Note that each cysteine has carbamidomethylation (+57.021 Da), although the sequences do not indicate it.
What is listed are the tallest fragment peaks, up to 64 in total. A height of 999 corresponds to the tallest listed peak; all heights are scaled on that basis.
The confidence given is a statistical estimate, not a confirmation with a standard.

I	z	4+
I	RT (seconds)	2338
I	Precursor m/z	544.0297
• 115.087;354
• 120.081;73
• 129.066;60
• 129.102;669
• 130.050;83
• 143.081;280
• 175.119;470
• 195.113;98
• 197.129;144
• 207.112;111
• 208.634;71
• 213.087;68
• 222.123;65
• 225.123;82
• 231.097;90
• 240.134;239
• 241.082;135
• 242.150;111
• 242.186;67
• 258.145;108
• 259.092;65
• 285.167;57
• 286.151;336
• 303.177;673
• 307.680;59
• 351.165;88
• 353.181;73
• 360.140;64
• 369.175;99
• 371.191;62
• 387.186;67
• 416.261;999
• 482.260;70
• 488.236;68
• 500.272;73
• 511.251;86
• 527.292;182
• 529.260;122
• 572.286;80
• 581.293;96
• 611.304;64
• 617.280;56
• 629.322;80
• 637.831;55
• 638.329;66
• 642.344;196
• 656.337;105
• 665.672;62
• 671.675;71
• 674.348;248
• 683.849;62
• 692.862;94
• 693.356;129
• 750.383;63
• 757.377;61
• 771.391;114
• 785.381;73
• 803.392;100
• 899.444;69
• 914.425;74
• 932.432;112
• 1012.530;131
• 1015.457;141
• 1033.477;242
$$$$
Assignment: AAEKELEQLKTEEEELQR
Est. probability: 99%
Modifications: none
Elemental formula: C91H153N25O36
Calculated monoisotopic mass: 2172.0910 Da
Explained intensity: 75%
Cleavages seen: 13 of 17
From protein: Outer kinetochore KNL1 complex subunit KNL1 (KNL1, Q8NG31)
Position in protein: 2080-2097
Order not fixed by the main ion series: E3-E5
Peak identities: 115.087 a2 | 143.081 b2 | 175.119 y1 | 208.634 y3^2+ | 213.087 TE-H2O internal | 231.097 TE internal | 240.134 EK-H2O internal | 241.082 EE-H2O internal | 242.150 QL internal | 242.186 LK internal | 258.145 EK internal | 259.092 EE internal | 285.167 y2-H2O | 286.151 y2-NH3 | 303.177 y2 | 353.181 LEQ-H2O internal | 360.140 TEE internal | 369.175 EKE-H2O internal | 371.191 LEQ internal | 387.186 EKE internal | 416.261 y3 | 488.236 KTEE internal | 500.272 EKEL internal | 527.292 y4-H2O | 529.260 b5 | 572.286 y9-H2O^2+ | 581.293 y9^2+ | 629.322 y10-NH3^2+ | 637.831 y10^2+ | 638.329 y10^2+ M+1 | 642.344 b6 | 656.337 y5-H2O | 674.348 y5 | 692.862 y11-H2O^2+ | 750.383 b13^2+ | 757.377 y12-H2O^2+ | 771.391 b7 | 785.381 y6-H2O | 803.392 y6 | 899.444 b8 | 914.425 y7-H2O | 932.432 y7 | 1012.530 b9 | 1033.477 y8

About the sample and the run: Sample organism: Homo sapiens. Protein cleavage by trypsin. Fragmentation mode: HCD.